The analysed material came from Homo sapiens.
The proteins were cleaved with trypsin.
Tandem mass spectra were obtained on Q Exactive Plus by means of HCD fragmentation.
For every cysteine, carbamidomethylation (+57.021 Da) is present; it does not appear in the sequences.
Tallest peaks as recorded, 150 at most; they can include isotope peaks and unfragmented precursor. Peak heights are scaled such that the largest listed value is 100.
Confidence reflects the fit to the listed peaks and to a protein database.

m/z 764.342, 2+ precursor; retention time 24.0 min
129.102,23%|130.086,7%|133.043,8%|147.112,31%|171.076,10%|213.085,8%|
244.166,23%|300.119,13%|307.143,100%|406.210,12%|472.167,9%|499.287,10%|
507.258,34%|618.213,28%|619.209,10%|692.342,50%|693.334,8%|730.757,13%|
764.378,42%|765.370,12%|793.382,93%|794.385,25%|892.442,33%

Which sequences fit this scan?
ESTGNM[+15.9949]VTGQTVCK
Posterior probability: 0.99

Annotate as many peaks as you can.
y1-H2O: 129.10
y1-NH3: 130.09
immonium C(cam): 133.04
y1: 147.11
b3-H2O: 300.12
y2: 307.14
y3: 406.21
b5-NH3: 472.17
y4: 507.26
b6-H2O: 618.21
y6: 692.34
y7: 793.38
y7 iso1: 794.39

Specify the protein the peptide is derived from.
Condensin complex subunit 1 (NCAPD2, Q15021), residues 584 to 597.

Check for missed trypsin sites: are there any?
Missed sites: 0.

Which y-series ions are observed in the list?
y1, y2, y3, y4, y6 and y7.